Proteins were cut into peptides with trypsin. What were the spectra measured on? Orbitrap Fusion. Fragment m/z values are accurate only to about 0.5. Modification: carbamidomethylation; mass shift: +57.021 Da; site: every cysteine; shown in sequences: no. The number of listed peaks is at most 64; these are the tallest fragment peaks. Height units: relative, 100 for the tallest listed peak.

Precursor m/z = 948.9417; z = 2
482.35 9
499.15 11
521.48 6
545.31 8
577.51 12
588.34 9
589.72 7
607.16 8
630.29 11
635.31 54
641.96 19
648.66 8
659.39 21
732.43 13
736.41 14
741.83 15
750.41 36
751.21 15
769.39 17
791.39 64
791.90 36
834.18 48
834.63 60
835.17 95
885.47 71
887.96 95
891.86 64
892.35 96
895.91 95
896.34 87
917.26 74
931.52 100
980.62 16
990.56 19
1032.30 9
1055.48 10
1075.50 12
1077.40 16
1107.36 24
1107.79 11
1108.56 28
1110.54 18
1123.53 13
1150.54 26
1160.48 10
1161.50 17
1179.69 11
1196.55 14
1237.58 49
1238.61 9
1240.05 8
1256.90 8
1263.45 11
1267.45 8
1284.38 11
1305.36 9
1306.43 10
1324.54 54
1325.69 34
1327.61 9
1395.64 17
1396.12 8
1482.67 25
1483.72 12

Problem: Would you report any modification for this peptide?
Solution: No, there is none to report.

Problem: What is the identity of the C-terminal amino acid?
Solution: Lysine [K].

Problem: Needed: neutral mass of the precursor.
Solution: The expression (m/z − 1.00728) × 2 evaluates to 1895.869 Da.

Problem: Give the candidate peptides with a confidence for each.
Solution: ISDVSASSGLDDDTSGSRK
Reliability: 99%

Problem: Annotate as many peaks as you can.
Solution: 635.31 y6 | 750.41 y7 | 1150.54 y11 | 1237.58 y12 | 1324.54 y13 | 1395.64 y14 | 1482.67 y15 | 741.83 y15^2 | 791.39 y16^2 | 892.35 y18^2 | 1075.50 y10-H2O | 545.31 a6 | 1238.61 y12 isotope | 1325.69 y13 isotope | 1483.72 y15 isotope

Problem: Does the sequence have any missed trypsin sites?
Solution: 1 skipped, after R18.